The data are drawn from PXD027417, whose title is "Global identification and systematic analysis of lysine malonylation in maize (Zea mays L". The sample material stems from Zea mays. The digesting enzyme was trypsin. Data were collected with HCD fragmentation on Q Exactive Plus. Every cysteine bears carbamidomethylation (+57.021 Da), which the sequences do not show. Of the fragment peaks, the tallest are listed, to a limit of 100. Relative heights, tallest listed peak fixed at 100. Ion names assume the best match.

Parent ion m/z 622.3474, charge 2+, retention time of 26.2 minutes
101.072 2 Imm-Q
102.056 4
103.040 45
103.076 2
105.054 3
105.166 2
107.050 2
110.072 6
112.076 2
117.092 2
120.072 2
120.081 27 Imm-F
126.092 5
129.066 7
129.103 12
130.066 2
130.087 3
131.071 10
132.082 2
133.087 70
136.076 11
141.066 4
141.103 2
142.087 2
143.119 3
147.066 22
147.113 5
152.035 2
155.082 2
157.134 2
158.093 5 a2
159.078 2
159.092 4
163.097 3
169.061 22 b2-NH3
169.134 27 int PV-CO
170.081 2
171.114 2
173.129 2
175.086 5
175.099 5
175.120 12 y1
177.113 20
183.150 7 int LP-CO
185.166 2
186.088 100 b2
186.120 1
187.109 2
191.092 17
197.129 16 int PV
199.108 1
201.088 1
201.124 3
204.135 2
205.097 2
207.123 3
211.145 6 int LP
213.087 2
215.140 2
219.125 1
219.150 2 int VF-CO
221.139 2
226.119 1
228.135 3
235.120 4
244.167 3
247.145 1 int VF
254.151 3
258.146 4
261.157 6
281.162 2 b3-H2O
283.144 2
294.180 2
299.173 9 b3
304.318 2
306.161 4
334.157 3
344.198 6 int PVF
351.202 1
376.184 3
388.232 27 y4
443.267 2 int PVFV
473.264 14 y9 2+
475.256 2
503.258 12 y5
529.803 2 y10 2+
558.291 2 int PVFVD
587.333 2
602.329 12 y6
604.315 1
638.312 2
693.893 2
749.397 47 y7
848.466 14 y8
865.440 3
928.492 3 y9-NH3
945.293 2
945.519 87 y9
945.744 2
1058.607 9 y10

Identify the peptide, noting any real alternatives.
GQLPVFVDGGVR [very high]